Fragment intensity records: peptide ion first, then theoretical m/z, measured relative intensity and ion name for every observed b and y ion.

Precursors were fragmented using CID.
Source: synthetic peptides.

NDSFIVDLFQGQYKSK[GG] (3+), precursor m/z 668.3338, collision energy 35
230.077;12 (b2)
261.156;6 (y1)
317.109;9 (b3)
320.177;1 (y4^2)
348.188;9 (y2)
384.206;1 (y5^2)
412.717;4 (y6^2)
464.178;5 (b4)
476.283;12 (y3)
550.280;16 (y8^2)
577.262;9 (b5)
606.822;14 (y9^2)
639.346;25 (y4)
676.330;4 (b6)
713.870;77 (y11^2)
767.405;5 (y5)
770.412;100 (y12^2)
791.357;5 (b7)
824.426;21 (y6)
828.407;3 (b14^2)
843.946;58 (y13^2)
871.923;9 (b15^2)
887.462;70 (y14^2)
904.441;5 (b8)
944.976;23 (y15^2)
952.485;6 (y7)
1051.510;2 (b9)
1099.553;1 (y8)
1236.589;1 (b11)

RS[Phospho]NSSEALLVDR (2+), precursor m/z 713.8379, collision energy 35
290.146;25 (y2)
324.107;28 (b2)
389.214;30 (y3)
438.150;3 (b3)
463.192;3 (b8^2)
495.267;2 (y9^2)
502.298;49 (y4)
519.734;2 (b9^2)
525.182;26 (b4)
552.288;2 (y10^2)
612.214;3 (b5)
615.382;31 (y5)
626.782;3 (b11^2)
635.787;8 (y11^2)
686.420;100 (y6)
741.256;11 (b6)
812.293;13 (b7)
815.462;16 (y7)
902.494;31 (y8)
925.378;33 (b8)
989.526;21 (y9)
1038.462;28 (b9)
1103.569;47 (y10)
1137.530;35 (b10)
1252.557;56 (b11)
1270.568;7 (y11)

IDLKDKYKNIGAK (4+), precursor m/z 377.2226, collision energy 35
229.118;3 (b2)
275.171;2 (y3)
307.855;2 (y8^3)
388.255;2 (y4)
388.896;1 (y10^3)
397.232;2 (y7^2)
411.240;1 (b10^3)
426.591;47 (y11^3)
453.926;2 (b12^3)
461.279;3 (y8^2)
464.933;100 (y12^3)
502.298;2 (y5)
518.793;4 (y9^2)
559.814;1 (b9^2)
582.840;5 (y10^2)

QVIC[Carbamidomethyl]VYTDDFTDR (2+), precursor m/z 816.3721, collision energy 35
290.146;2 (y2)
341.218;9 (b3)
391.194;6 (y3)
501.249;4 (b4)
538.262;9 (y4)
600.317;9 (b5)
646.267;19 (y10^2)
653.289;13 (y5)
702.809;19 (y11^2)
752.343;4 (y12^2)
763.381;9 (b6)
768.316;20 (y6)
864.428;4 (b7)
869.364;46 (y7)
979.455;4 (b8)
1032.427;100 (y8)
1094.482;4 (b9)
1131.495;24 (y9)
1291.526;28 (y10)
1404.610;22 (y11)

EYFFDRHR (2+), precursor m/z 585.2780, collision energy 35
175.119;17 (y1)
292.157;4 (y4^2)
293.113;8 (b2)
312.178;37 (y2)
365.691;4 (y5^2)
429.693;3 (b6^2)
439.225;19 (y6^2)
440.182;10 (b3)
468.279;82 (y3)
498.222;8 (b7^2)
520.757;100 (y7^2)
702.277;17 (b5)
730.374;6 (y5)
858.378;18 (b6)
877.443;3 (y6)
995.437;51 (b7)
1040.506;2 (y7)

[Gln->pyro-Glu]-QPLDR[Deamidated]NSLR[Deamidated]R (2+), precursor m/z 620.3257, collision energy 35
175.119;8 (y1)
209.092;2 (b2)
322.176;2 (b3)
332.204;50 (y2)
402.228;2 (y6^2)
437.203;41 (b4)
445.288;27 (y3)
454.727;2 (b8^2)
459.741;31 (y7^2)
516.283;39 (y8^2)
532.320;67 (y4)
533.270;21 (b9^2)
594.288;72 (b5)
646.363;100 (y5)
708.331;38 (b6)
795.363;17 (b7)
803.448;18 (y6)
908.447;13 (b8)
918.475;11 (y7)
1031.559;7 (y8)
1065.532;21 (b9)

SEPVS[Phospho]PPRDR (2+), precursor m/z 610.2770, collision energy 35
175.119;2 (y1)
290.146;2 (y2)
320.680;22 (y5^2)
404.179;5 (y6^2)
413.203;2 (b4)
446.247;1 (y3)
453.713;93 (y7^2)
502.240;100 (y8^2)
543.300;11 (y4)
566.761;2 (y9^2)
580.201;2 (b5)
640.353;54 (y5)
807.351;4 (y6)
906.419;1 (y7)
930.408;2 (b8)
1003.472;2 (y8)
1045.435;7 (b9)

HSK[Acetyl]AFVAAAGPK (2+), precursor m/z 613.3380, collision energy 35
225.098;28 (b2)
244.166;14 (y2)
257.653;5 (y6^2)
301.187;17 (y3)
372.224;15 (y4)
392.211;3 (b7^2)
395.204;12 (b3)
427.730;2 (b8^2)
443.261;18 (y5)
466.241;21 (b4)
501.293;2 (y10^2)
514.298;25 (y6)
540.285;1 (b11^2)
544.809;15 (y11^2)
712.378;13 (b6)
760.435;46 (y8)
783.415;9 (b7)
831.472;89 (y9)
854.452;10 (b8)
925.489;16 (b9)
982.510;18 (b10)
1001.578;100 (y10)
1079.563;3 (b11)
1088.610;67 (y11)

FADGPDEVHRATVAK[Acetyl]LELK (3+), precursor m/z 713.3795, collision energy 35
219.113;5 (b2)
260.197;8 (y2)
334.140;6 (b3)
336.718;2 (y5^2)
372.237;7 (y6^2)
389.239;3 (y3)
391.161;3 (b4)
421.771;2 (y7^2)
472.295;3 (y8^2)
484.709;2 (b9^2)
488.214;4 (b5)
502.324;3 (y4)
507.813;10 (y9^2)
562.760;4 (b10^2)
585.864;10 (y10^2)
598.278;11 (b11^2)
603.241;11 (b6)
648.802;10 (b12^2)
654.393;13 (y11^2)
672.429;9 (y5)
698.336;17 (b13^2)
703.928;57 (y12^2)
732.284;2 (b7)
733.855;7 (b14^2)
743.466;24 (y6)
768.449;19 (y13^2)
818.908;8 (b15^2)
825.962;6 (y14^2)
831.352;7 (b8)
842.535;13 (y7)
874.489;39 (y15^2)
875.450;9 (b16^2)
902.999;62 (y16^2)
939.971;32 (b17^2)
943.582;8 (y8)
960.513;100 (y17^2)
968.411;13 (b9)
996.031;12 (y18^2)
996.513;20 (b18^2)
1014.619;6 (y9)
1124.512;1 (b10)
1296.597;2 (b12)